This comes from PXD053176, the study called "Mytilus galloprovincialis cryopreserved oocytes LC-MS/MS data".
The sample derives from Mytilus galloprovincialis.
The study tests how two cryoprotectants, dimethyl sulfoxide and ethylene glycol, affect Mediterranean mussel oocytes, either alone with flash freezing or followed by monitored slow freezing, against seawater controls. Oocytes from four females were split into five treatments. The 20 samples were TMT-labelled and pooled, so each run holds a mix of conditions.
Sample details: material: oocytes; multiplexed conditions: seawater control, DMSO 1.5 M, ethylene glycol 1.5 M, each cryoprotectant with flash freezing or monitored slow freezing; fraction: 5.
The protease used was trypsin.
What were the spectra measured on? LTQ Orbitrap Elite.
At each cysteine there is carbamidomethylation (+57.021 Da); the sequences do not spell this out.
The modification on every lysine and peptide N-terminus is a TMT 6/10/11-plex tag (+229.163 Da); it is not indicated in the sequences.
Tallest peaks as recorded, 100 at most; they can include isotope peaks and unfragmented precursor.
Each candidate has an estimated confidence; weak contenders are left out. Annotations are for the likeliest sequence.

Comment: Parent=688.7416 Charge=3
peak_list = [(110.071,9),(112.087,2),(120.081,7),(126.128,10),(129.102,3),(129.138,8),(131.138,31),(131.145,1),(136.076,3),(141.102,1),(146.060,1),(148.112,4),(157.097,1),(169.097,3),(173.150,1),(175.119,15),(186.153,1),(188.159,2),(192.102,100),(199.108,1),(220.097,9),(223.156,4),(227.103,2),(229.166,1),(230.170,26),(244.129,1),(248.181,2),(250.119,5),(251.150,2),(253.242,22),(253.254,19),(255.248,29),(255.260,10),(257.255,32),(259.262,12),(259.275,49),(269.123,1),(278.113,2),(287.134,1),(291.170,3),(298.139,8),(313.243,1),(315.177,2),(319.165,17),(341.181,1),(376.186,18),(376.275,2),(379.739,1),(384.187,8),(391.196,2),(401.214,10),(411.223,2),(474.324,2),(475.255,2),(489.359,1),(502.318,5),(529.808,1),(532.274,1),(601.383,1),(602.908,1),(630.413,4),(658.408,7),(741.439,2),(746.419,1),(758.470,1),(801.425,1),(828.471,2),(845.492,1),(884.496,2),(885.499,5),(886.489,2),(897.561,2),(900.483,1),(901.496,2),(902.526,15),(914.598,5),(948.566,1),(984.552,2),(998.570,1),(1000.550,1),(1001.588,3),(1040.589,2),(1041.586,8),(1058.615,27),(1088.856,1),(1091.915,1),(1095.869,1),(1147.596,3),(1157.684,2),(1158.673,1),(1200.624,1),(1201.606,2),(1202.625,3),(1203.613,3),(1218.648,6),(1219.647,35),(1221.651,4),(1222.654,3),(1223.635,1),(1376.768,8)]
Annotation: immonium R-NH3 = 112.087 | immonium F = 120.081 | reporter ion = 126.128 | reporter ion = 129.138 | reporter ion = 131.138 | reporter ion = 131.145 | y1 = 175.119 | tag ion = 230.170 | int. VGS = 244.129 | y2-NH3 = 287.134 | y4 2+ = 379.739 | y3-NH3 = 384.187 | y3 = 401.214 | int. GSK = 502.318 | y8 2+ = 529.808 | int. VGSK = 601.383 | y4-NH3 = 741.439 | y4 = 758.470 | y5-NH3 = 828.471 | y6-NH3 = 885.499 | y6 = 902.526 | y7 = 1001.588 | y8-NH3 = 1041.586 | y8 = 1058.615 | y9 = 1157.684
Call: GFGLRFVGVGSKPER, probability 0.99
Modified residues: only the fixed ones; Formula: C89[13C]8H156N24[15N]2O23; Calculated mass: 2063.2046 Da; Share of listed intensity explained: 28%; Cleavages seen: 7 of 14; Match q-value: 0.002; Taxon: Mytilus galloprovincialis; Neutral mass: 2063.203 Da; Termini: one end was not made by the enzyme; Order not fixed by the main ion series: G1-F6, G10-S11, P13-E14